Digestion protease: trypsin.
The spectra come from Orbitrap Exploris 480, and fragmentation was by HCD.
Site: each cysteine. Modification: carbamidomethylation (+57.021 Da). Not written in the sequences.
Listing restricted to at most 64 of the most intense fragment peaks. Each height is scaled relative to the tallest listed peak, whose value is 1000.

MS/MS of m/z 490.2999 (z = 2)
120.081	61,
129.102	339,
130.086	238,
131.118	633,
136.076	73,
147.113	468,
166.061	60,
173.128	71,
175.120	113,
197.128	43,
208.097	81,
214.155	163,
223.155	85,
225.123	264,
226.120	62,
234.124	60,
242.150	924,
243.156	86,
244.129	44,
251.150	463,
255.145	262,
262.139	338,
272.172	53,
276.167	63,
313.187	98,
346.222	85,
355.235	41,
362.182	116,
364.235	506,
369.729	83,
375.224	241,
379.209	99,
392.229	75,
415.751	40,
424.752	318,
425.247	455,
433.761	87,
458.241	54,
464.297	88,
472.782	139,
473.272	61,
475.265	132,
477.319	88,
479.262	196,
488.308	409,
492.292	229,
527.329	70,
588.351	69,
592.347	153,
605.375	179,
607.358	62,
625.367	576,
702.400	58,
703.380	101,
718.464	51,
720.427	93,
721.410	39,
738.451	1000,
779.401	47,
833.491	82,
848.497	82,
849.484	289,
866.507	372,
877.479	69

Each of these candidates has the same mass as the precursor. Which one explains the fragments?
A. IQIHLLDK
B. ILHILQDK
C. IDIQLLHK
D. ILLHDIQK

Answer: A, IQIHLLDK. The b and y ion matches total 16 for A, 8 for B, 4 for C and 6 for D.

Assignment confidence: near certain, 99%
Annotated peaks: 147.113 -> y1, 262.139 -> y2, 375.224 -> y3, 488.308 -> y4, 625.367 -> y5, 313.187 -> y5++, 738.451 -> y6, 369.729 -> y6++, 866.507 -> y7, 433.761 -> y7++, 242.150 -> b2, 355.235 -> b3, 492.292 -> b4, 605.375 -> b5, 718.464 -> b6, 833.491 -> b7, 129.102 -> y1-H2O, 130.086 -> y1-NH3, 244.129 -> y2-H2O, 607.358 -> y5-H2O, 848.497 -> y7-H2O, 849.484 -> y7-NH3, 424.752 -> y7-H2O++, 425.247 -> y7-NH3++, 225.123 -> b2-NH3, 475.265 -> b4-NH3, 588.351 -> b5-NH3, 214.155 -> a2, 464.297 -> a4, 223.155 -> int. IH-CO, 251.150 -> int. IH, 364.235 -> int. IHL, 379.209 -> int. QIH, 477.319 -> int. IHLL, 479.262 -> int. HLLD